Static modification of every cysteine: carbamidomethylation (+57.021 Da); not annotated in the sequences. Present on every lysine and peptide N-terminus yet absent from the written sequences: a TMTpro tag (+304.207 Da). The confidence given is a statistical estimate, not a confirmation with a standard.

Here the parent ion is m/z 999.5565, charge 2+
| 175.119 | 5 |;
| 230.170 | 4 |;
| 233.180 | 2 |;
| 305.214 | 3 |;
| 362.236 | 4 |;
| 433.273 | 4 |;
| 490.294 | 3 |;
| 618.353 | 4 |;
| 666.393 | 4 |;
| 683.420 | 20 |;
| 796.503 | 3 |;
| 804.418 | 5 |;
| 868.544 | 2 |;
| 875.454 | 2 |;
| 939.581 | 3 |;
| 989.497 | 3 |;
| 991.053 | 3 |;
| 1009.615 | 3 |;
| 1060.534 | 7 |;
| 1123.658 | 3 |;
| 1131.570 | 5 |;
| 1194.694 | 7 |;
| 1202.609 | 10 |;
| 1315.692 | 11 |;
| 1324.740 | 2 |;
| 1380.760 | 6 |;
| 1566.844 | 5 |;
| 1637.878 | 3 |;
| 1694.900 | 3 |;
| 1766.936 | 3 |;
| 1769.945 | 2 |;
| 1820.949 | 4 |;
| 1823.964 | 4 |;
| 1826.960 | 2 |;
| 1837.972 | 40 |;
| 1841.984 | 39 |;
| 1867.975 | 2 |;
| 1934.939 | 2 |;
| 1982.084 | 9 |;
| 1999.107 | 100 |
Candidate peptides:
* GAGQGEANAAAIPQGLIR (very high)
Monoisotopic mass: 1997.0979 Da
Mass error: +0.3 ppm
Matched intensity: 33%
Taxon: Python bivittatus
Precursor neutral mass: 1997.098 Da
Peak labels: {"175.119": "y1", "305.214": "whole tag", "362.236": "b1", "433.273": "b2", "490.294": "b3", "618.353": "b4", "666.393": "y6-NH3", "683.420": "y6", "796.503": "y7", "804.418": "b6", "875.454": "b7", "989.497": "b8", "1009.615": "y10", "1060.534": "b9", "1123.658": "y11", "1131.570": "b10", "1194.694": "y12", "1202.609": "b11", "1315.692": "b12", "1380.760": "y14"}

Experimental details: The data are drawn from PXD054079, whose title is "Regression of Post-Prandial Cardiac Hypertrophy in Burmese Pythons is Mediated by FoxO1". organism=Python bivittatus. Conditions of this sample: material: heart ventricle tissue; mixed: pooled feeding timepoints (TMT multiplex). Protease for the digest: trypsin. The experiment used Q Exactive HF-X as its mass spectrometer. Note that fragments of known charge are reported as if singly charged.